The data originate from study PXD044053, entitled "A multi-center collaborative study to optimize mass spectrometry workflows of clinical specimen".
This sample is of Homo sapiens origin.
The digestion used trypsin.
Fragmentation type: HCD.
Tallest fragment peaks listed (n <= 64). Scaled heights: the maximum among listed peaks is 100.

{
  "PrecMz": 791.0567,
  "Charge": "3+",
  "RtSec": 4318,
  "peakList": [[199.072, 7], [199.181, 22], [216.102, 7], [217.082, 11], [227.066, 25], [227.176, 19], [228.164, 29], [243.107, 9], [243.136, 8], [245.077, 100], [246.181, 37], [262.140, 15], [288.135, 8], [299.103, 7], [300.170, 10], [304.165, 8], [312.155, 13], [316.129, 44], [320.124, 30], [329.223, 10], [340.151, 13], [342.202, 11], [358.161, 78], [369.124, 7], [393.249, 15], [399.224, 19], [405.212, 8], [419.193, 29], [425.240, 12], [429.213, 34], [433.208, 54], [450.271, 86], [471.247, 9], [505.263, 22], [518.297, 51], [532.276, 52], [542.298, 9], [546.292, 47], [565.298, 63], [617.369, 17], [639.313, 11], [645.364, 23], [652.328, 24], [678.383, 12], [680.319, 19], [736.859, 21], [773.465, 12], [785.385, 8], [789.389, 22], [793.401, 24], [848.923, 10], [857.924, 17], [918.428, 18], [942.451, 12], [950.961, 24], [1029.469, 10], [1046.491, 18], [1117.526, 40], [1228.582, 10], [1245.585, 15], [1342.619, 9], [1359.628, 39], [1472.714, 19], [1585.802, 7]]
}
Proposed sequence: EDLIWELLNQAQEHFGK(cm)DK
Assignment confidence: favoured, 75%
Precursor neutral mass: 2370.148 Da
Ions assigned:
- 262.140: y2
- 505.263: y4
- 652.328: y5
- 789.389: y6
- 918.428: y7
- 1046.491: y8
- 1117.526: y9
- 1245.585: y10
- 1359.628: y11
- 680.319: y11²⁺
- 1472.714: y12
- 736.859: y12²⁺
- 1585.802: y13
- 793.401: y13²⁺
- 857.924: y14²⁺
- 950.961: y15²⁺
- 245.077: b2
- 358.161: b3
- 471.247: b4
- 1029.469: y8-NH3
- 848.923: y14-H2O²⁺
- 942.451: y15-NH3²⁺
- 227.066: b2-H2O
- 340.151: b3-H2O
- 639.313: b5-H2O
- 217.082: a2
- 785.385: prec-NH3³⁺
- 199.181: int(LI-CO)
- 227.176: int(LI)
- 243.107: int(NQ)
- 243.136: int(EL)
- 288.135: int(WE-CO)
- 300.170: int(IW)
- 316.129: int(WE)
- 342.202: int(DLI)
- 429.213: int(IWE)
- 542.298: int(LIWE)